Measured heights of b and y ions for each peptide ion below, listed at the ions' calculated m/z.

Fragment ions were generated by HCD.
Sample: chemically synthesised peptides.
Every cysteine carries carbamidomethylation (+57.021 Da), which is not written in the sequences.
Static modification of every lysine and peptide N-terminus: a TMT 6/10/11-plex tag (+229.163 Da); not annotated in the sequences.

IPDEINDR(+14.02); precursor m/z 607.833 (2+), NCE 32
189.135,46 <y_1>
304.162,2 <y_2>
343.254,88 <b_1>
418.204,1 <y_3>
436.709,4 <y_7^2>
531.289,8 <y_4>
555.334,23 <b_3>
660.331,29 <y_5>
684.377,12 <b_4>
775.358,3 <y_6>
797.461,6 <b_5>
872.411,100 <y_7>
911.504,3 <b_6>
1026.531,20 <b_7>

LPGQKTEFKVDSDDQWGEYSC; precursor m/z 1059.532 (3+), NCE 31
179.048,52 <y_1>
266.081,63 <y_2>
343.254,91 <b_1>
429.144,32 <y_3>
606.871,20 <b_7^2>
615.208,12 <y_5>
680.405,8 <b_8^2>
801.287,26 <y_6>
859.034,17 <b_9^2>
908.569,14 <b_10^2>
929.346,9 <y_7>
966.082,100 <b_11^2>
1067.112,42 <b_13^2>
1124.625,63 <b_14^2>
1188.654,25 <b_15^2>
1281.694,12 <b_16^2>
1374.726,18 <b_18^2>
1417.671,18 <y_20^2>

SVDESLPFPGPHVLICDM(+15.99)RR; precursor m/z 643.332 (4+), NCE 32
175.119,6 <y_1>
239.631,4 <y_3^2>
317.202,1 <b_1>
360.188,2 <y_8^3>
416.271,5 <b_2>
438.225,3 <y_10^3>
457.232,2 <y_11^3>
478.255,3 <y_3>
489.583,33 <y_12^3>
490.244,15 <y_7^2>
531.298,13 <b_3>
538.606,4 <y_13^3>
539.778,1 <y_8^2>
570.957,5 <y_14^3>
608.308,1 <y_9^2>
656.834,3 <y_10^2>
660.340,21 <b_4>
685.345,7 <y_11^2>
733.871,100 <y_12^2>
747.372,69 <b_5>
799.403,1 <b_19^3>
807.406,11 <y_13^2>
855.932,74 <y_14^2>
860.456,41 <b_6>
1104.578,3 <b_8>

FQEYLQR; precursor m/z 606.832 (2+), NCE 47
175.119,100 <y_1>
303.178,14 <y_2>
377.239,50 <b_1>
416.262,8 <y_3>
505.297,52 <b_2>
579.325,15 <y_4>
634.340,78 <b_3>
708.367,3 <y_5>
797.403,15 <b_4>
836.426,3 <y_6>
910.487,2 <b_5>

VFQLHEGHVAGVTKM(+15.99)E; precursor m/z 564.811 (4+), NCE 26
148.060,7 <y_1>
295.096,58 <y_2>
326.681,5 <y_3^2>
377.204,32 <y_4^2>
393.215,12 <b_8^3>
426.238,23 <b_9^3>
426.739,7 <y_5^2>
427.758,6 <b_5^2>
449.917,42 <b_10^3>
455.249,14 <y_6^2>
468.924,86 <b_11^3>
476.307,2 <b_2>
490.768,10 <y_7^2>
492.279,9 <b_6^2>
501.947,40 <b_12^3>
513.931,3 <y_12^3>
520.790,4 <b_7^2>
535.630,32 <b_13^3>
540.302,4 <y_8^2>
589.319,99 <b_8^2>
604.366,8 <b_3>
637.342,3 <y_10^2>
638.854,28 <b_9^2>
652.354,38 <y_3>
654.716,100 <b_14^3>
674.372,30 <b_10^2>
701.864,5 <y_11^2>
702.883,62 <b_11^2>
703.727,11 <b_15^3>
717.450,6 <b_4>
752.417,35 <b_12^2>
753.401,61 <y_4>
770.393,6 <y_12^2>
802.941,3 <b_13^2>
852.470,3 <y_5>
909.491,16 <y_6>
980.528,3 <y_7>
983.551,1 <b_6>